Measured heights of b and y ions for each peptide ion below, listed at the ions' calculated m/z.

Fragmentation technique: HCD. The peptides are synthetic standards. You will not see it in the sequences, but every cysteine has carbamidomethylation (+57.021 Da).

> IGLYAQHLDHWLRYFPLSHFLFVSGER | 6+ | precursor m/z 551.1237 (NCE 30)
171.113 : 17% b2+
175.119 : 13% y1+
224.611 : 7% y4++
284.197 : 4% b3+
304.162 : 5% y2+
361.183 : 34% y3+
448.215 : 100% y4+
546.285 : 1% y9++
547.283 : 27% y5+
638.665 : 2% b15+++
646.356 : 4% b6+
694.352 : 44% y6+
708.711 : 2% b17+++
718.714 : 3% y17+++
737.721 : 3% b18+++
764.401 : 4% y18+++
768.404 : 1% y13++
783.415 : 12% b7+
802.743 : 2% y19+++
807.436 : 23% y7+
832.431 : 8% b20+++
840.438 : 4% y20+++
870.125 : 1% b21+++
886.124 : 3% y21+++
954.504 : 11% y8+
957.494 : 3% b15++
1006.021 : 3% b16++
1106.078 : 7% b18++

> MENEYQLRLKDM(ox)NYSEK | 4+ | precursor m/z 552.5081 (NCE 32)
147.113 : 52% y1+
261.090 : 77% b2+
276.155 : 18% y2+
363.187 : 21% y3+
375.133 : 6% b3+
451.682 : 4% y7++
471.578 : 5% y11+++
514.264 : 9% y12+++
526.251 : 13% y4+
568.619 : 36% y13+++
572.271 : 12% y9++
611.633 : 16% y14+++
640.294 : 10% y5+
644.626 : 22% b15+++
649.647 : 81% y15+++
650.322 : 70% y10++
692.662 : 39% y16+++
706.864 : 43% y11++
770.893 : 64% y12++
784.366 : 4% b12++
787.329 : 22% y6+
852.425 : 100% y13++
902.356 : 21% y7+
916.946 : 42% y14++
966.435 : 6% b15++
973.967 : 8% y15++
1143.535 : 3% y9+

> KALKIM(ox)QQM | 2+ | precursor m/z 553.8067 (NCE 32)
150.058 : 100% y1+
200.139 : 30% b2+
278.117 : 22% y2+
313.223 : 74% b3+
351.223 : 11% b6++
415.252 : 56% b7++
441.318 : 56% b4+
554.402 : 41% b5+
794.390 : 44% y6+
829.496 : 44% b7+
907.474 : 48% y7+
978.511 : 70% y8+

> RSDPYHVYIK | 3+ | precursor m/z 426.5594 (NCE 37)
147.113 : 25% y1+
244.140 : 5% b2+
260.197 : 12% y2+
330.197 : 4% y5++
359.167 : 100% b3+
378.675 : 68% b6++
423.260 : 11% y3+
428.209 : 12% b7++
456.220 : 17% b4+
460.255 : 1% y7++
522.329 : 7% y4+
619.283 : 68% b5+
659.388 : 4% y5+
756.342 : 11% b6+
822.451 : 1% y6+
855.411 : 1% b7+

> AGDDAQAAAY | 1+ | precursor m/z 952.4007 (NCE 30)
244.093 : 23% b3+
359.120 : 90% b4+
430.157 : 100% b5+
558.215 : 72% b6+
629.253 : 97% b7+
700.290 : 99% b8+
771.327 : 44% b9+

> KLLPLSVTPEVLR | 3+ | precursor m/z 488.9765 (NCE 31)
175.119 : 6% y1+
288.203 : 2% y2+
307.187 : 44% y5++
326.723 : 1% b6++
355.270 : 7% b3+
357.711 : 8% y6++
387.271 : 10% y3+
426.781 : 4% b8++
452.323 : 4% b4+
516.314 : 13% y4+
565.407 : 7% b5+
613.367 : 100% y5+
652.439 : 21% b6+
714.414 : 21% y6+
751.508 : 22% b7+
813.483 : 3% y7+
852.555 : 4% b8+
900.515 : 4% y8+

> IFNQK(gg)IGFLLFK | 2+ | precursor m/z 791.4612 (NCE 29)
147.113 : 24% y1+
261.160 : 37% b2+
294.181 : 59% y2+
375.203 : 14% b3+
407.265 : 32% y3+
503.261 : 11% b4+
520.349 : 19% y4+
540.334 : 3% y8++
588.332 : 2% b9++
604.364 : 20% y9++
644.874 : 2% b10++
661.385 : 45% y10++
667.418 : 12% y5+
724.439 : 100% y6+
734.919 : 55% y11++
745.399 : 24% b5+
837.523 : 87% y7+
858.483 : 16% b6+
915.505 : 7% b7+
1062.573 : 8% b8+
1079.661 : 51% y8+
1175.657 : 16% b9+
1207.720 : 21% y9+
1288.741 : 10% b10+
1321.763 : 32% y10+
1468.831 : 3% y11+